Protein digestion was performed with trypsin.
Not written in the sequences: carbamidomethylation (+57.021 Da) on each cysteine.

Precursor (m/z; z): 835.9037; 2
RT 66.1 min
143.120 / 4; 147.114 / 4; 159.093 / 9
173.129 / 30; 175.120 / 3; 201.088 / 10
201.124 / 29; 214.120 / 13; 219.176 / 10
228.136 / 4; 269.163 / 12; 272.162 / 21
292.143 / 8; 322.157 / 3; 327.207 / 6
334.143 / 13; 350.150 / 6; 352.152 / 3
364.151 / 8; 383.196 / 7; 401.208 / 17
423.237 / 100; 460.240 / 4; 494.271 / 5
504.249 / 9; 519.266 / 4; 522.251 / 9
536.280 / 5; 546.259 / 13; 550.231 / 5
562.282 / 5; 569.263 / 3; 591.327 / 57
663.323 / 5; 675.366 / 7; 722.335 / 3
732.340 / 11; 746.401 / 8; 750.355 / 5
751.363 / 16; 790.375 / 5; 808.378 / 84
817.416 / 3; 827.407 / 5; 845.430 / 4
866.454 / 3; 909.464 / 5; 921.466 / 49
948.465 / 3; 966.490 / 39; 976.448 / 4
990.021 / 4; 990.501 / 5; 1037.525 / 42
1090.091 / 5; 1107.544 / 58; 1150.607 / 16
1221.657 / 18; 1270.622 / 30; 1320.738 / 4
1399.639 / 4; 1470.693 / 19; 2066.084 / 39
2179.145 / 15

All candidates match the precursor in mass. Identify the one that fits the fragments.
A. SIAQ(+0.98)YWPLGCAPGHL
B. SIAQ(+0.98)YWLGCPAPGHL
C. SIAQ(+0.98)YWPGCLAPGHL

Answer: B, SIAQ(+0.98)YWLGCPAPGHL.

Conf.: 99%
Labelled peaks:
- 423.24: y_4
- 808.38: y_8
- 1107.54: y_10
- 591.33: y_6
- 921.47: y_9
- 1270.62: y_11
- 173.13: a_2
- 201.12: b_2
- 272.16: b_3
- 1470.69: y_13
- 401.21: b_4
- 751.36: y_7
- 546.26: b_5-H2O
- 269.16: y_2
- 732.34: b_6-H2O
- 201.09: int. AQ(+0.98)
- 159.09: imm W
- 292.14: int. PGH
- 364.15: int. AQ(+0.98)Y
- 383.20: b_4-H2O
- 350.15: int. YW
- 750.36: b_6
- 550.23: int. AQ(+0.98)YW
- 494.27: y_5
- 1399.64: y_12
- 845.43: b_7-H2O
- 322.16: int. YW-CO